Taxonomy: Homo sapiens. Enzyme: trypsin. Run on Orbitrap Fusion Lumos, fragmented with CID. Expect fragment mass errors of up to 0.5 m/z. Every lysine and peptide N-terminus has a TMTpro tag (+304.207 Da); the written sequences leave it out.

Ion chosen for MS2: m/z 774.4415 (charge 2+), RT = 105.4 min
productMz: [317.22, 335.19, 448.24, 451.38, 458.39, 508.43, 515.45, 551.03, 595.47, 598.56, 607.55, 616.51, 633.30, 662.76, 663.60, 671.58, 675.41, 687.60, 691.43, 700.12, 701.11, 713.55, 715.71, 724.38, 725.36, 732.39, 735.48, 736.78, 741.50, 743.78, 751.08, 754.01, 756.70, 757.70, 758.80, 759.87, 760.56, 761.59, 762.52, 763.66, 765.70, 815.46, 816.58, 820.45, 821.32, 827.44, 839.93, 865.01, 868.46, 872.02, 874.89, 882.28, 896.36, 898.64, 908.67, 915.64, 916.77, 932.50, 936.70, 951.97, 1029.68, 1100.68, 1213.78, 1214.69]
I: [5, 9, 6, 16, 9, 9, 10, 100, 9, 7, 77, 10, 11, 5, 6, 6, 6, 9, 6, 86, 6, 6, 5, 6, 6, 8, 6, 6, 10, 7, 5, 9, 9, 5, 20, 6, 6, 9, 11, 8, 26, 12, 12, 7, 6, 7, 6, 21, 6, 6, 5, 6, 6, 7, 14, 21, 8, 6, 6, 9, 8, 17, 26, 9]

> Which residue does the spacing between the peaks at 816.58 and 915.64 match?
A residue mass of 99.07, that of valine (V), matches the observed gap of 99.06.

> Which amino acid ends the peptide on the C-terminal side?
Methionine (M)

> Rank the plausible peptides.
1. VLVAEVNALQGM: confident, 99%

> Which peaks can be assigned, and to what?
y3 (335.19), y4 (448.24), y6 (633.30), y7 (732.39), y9 (932.50), b3 (616.51), b4 (687.60), b5 (816.58), b6 (915.64), b7 (1029.68), b8 (1100.68), b9 (1213.78), y3-H2O (317.22), b3-H2O (598.56), b6-NH3 (898.64), precursor-H2O++ (765.70), b6 isotope (916.77), b9 isotope (1214.69)